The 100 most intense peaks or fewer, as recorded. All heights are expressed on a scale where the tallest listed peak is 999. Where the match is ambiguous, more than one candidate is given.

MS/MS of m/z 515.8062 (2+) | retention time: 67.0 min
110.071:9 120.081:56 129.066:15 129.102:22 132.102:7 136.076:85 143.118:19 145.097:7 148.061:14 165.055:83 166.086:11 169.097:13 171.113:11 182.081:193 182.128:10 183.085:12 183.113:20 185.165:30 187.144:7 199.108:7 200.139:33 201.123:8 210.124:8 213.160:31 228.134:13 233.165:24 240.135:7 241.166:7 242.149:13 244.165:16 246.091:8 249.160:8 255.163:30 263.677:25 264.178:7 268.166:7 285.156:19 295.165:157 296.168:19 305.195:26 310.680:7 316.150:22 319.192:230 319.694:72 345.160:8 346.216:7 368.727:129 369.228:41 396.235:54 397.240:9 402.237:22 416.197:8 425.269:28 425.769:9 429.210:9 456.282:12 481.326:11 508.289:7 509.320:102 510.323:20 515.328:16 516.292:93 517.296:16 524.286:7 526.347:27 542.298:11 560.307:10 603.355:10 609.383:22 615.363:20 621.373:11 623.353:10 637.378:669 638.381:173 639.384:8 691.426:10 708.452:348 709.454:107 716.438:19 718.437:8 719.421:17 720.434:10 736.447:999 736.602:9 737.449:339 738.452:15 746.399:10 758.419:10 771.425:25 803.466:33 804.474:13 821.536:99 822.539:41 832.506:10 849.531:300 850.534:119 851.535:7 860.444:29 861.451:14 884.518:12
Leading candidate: RPAALQVLY - very high, 99%
PTMs: none; Formula: C48H79N13O12; Mass error: +0.7 ppm; Matched intensity: 82%; Backbone bonds with an ion: 5 of 8; Taxon: Homo sapiens; Order not shown by the fragments: R1-A4
Annotated peaks: 136.08 -> Y immonium | 169.10 -> internal PA | 182.08 -> y1 | 183.09 -> y1 isotope | 185.17 -> internal VL-CO | 200.14 -> internal QV-CO | 213.16 -> internal VL | 228.13 -> internal QV | 240.14 -> internal PAA | 242.15 -> internal LQ | 255.16 -> b5²⁺ | 295.17 -> y2 | 296.17 -> y2 isotope | 310.68 -> b6-NH3²⁺ | 319.19 -> b6²⁺ | 319.69 -> b6²⁺ isotope | 368.73 -> b7²⁺ | 369.23 -> b7²⁺ isotope | 396.24 -> b4 | 397.24 -> b4 isotope | 425.27 -> b8²⁺ | 425.77 -> b8²⁺ isotope | 481.33 -> a5 | 509.32 -> b5 | 510.32 -> b5 isotope | 609.38 -> a6 | 637.38 -> b6 | 638.38 -> b6 isotope | 639.38 -> b6 2nd isotope | 708.45 -> a7 | 709.45 -> a7 isotope | 718.44 -> b7-H2O | 719.42 -> b7-NH3 | 736.45 -> b7 | 737.45 -> b7 isotope | 738.45 -> b7 2nd isotope | 821.54 -> a8 | 822.54 -> a8 isotope | 832.51 -> b8-NH3 | 849.53 -> b8 | 850.53 -> b8 isotope | 851.54 -> b8 2nd isotope

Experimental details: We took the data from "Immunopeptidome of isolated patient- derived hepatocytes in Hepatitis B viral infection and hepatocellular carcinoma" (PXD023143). Sample species: Homo sapiens. Recorded for this sample: extract: HLA-I bound peptides (immunoprecipitation). The peptides under study were measured in the absence of a protease digestion step. For these measurements the instrument was Orbitrap Fusion Lumos and fragmentation was done by HCD.